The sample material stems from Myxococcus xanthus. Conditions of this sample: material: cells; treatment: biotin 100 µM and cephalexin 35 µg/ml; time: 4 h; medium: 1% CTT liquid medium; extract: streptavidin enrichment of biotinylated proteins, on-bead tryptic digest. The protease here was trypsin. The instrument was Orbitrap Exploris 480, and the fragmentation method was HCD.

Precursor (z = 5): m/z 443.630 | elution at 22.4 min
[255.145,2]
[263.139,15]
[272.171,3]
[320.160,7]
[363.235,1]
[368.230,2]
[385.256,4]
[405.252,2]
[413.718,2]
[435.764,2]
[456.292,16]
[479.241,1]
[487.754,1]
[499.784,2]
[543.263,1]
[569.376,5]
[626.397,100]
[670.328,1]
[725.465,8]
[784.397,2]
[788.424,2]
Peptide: LNHHPVQMQMPIGAEDRLK
Conf.: 90%
Elemental formula: C95H156N30O27S2
Theoretical neutral mass: 2213.1198 Da
Share of listed intensity explained: 4%
Backbone bonds with an ion: 5 of 18
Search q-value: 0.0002
Measured neutral mass: 2213.114 Da
Residues the ladder does not order: L1-Q7, P11-I12, G13-K19
Explained peaks: b(7)++ at 413.718 | b(8)++ at 479.241 | y(9)++ at 499.784 | b(9)++ at 543.263 | y(7) at 788.424